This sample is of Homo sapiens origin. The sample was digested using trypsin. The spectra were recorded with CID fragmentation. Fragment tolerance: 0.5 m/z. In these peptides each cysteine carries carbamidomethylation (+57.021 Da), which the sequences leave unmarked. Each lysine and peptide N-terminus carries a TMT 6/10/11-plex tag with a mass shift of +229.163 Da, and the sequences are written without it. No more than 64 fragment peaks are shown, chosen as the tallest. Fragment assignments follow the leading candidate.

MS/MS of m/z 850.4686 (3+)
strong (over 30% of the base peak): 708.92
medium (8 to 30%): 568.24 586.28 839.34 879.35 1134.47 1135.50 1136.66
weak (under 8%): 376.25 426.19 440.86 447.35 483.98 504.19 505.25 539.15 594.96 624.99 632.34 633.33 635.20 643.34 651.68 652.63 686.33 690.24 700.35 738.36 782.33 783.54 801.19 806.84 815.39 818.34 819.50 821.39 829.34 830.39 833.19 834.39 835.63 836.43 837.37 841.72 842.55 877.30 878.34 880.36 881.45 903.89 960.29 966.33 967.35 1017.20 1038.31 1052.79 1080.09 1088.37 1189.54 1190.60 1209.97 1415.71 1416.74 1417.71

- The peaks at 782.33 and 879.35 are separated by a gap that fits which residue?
  With a residue mass of 97.05, proline (P) matches the gap of 97.02.

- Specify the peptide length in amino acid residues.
  The peptide is 19 residues long.

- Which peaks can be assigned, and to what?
  376.25 y1, 782.33 y4, 879.35 y5, 966.33 y6, 1134.47 y8, 568.24 y8 2+, 837.37 y13 2+, 877.30 b6, 651.68 b10 2+, 1415.71 b11, 586.28 b9-H2O 2+ or b9-NH3 2+, 967.35 y6 isotope

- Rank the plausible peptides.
  SVLCSTPTINIPASPFMQK
Confidence: 99%